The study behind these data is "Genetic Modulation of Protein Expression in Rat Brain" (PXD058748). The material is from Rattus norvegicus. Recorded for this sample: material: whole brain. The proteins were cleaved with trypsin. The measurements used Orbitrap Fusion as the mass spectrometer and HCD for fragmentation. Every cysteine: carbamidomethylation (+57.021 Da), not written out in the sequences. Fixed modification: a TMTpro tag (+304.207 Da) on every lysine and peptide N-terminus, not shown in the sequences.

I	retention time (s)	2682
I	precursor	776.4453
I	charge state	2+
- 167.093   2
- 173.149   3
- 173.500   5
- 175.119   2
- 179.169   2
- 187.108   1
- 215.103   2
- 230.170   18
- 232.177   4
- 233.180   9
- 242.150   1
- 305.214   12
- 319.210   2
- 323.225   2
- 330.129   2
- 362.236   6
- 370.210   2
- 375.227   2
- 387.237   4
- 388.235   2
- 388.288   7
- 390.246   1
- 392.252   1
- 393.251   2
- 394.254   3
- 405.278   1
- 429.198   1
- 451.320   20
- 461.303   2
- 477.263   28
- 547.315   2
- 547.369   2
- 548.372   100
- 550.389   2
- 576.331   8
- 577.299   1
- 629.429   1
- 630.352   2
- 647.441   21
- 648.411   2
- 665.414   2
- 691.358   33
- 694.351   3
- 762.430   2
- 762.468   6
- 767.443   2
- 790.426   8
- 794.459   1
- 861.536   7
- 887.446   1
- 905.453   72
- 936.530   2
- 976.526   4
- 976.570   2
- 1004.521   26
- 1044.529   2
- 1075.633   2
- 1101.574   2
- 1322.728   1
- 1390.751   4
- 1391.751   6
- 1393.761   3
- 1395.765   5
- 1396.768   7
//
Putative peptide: GDVDVDVPK 99%
PTMs: only the fixed ones
Elemental formula: C56[13C]14H116N12[15N]4O22
Monoisotopic mass: 1550.8801 Da
Precursor error: -2.6 ppm
Explained intensity: 75%
Bond coverage: 8 of 8
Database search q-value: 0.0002
Protein: AHNAK nucleoprotein (Ahnak, A0ABK0LFP9)
Taxon: Rattus norvegicus
Neutral mass: 1550.876 Da
Residues the ladder does not order: none
Matched peaks:
| m/z | ion |
|---|---|
| 187.108 | DV-CO internal |
| 215.103 | DV internal |
| 305.214 | tag ion |
| 330.129 | DVD internal |
| 362.236 | b1 |
| 429.198 | DVDV internal |
| 451.320 | y1 |
| 477.263 | b2 |
| 548.372 | y2 |
| 576.331 | b3 |
| 629.429 | y3-H2O |
| 647.441 | y3 |
| 691.358 | b4 |
| 762.430 | a5 |
| 762.468 | y4 |
| 767.443 | p-H2O^2+ |
| 790.426 | b5 |
| 861.536 | y5 |
| 887.446 | b6-H2O |
| 905.453 | b6 |
| 976.526 | a7 |
| 976.570 | y6 |
| 1004.521 | b7 |
| 1075.633 | y7 |
| 1101.574 | b8 |